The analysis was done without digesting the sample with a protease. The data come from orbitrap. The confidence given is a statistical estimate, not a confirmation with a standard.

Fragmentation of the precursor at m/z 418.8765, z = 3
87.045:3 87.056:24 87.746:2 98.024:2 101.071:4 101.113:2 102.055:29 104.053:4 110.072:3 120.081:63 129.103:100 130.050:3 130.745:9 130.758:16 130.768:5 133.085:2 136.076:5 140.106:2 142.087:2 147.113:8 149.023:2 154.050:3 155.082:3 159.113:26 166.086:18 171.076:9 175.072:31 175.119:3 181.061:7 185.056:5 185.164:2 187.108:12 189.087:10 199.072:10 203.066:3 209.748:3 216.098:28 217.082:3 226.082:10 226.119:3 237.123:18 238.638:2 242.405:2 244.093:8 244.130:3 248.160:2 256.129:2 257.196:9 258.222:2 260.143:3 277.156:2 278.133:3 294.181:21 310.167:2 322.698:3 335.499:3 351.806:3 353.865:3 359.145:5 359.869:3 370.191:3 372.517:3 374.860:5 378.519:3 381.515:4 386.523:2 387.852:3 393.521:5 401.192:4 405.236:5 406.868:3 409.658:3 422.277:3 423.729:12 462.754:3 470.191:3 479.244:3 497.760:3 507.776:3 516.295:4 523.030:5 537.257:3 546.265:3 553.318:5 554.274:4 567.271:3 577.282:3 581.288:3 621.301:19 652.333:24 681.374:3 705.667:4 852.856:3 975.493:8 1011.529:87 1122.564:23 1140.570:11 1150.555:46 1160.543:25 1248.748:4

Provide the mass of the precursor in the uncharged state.
Result 1253.608 Da; calc: (m/z − 1.00728) × 3.

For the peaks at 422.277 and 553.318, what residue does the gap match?
The gap amounts to 131.041; the matching residue is methionine (M) at residue mass 131.040.

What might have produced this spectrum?
NESDKQMKKF
Confidence: 0.99
Runners-up: none found

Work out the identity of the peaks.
[(1011.529, "y8"), (120.081, "immonium F"), (102.055, "immonium E"), (216.098, "a2"), (87.056, "a1"), (1122.564, "y9-H2O"), (294.181, "y2"), (166.086, "y1"), (1140.570, "y9"), (226.082, "b2-H2O"), (244.093, "b2"), (553.318, "y4"), (405.236, "y6++"), (516.295, "internal-KQMK"), (104.053, "immonium M"), (101.071, "immonium Q"), (462.754, "y7++"), (497.760, "y8-NH3++"), (681.374, "y5"), (422.277, "y3"), (277.156, "y2-NH3")]

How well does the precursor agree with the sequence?
Calculation gives m/z 418.8764, hence an error of +0.2 ppm.

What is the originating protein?
Protein polybromo-1 (PBRM1, Q86U86), residues 1262 to 1271.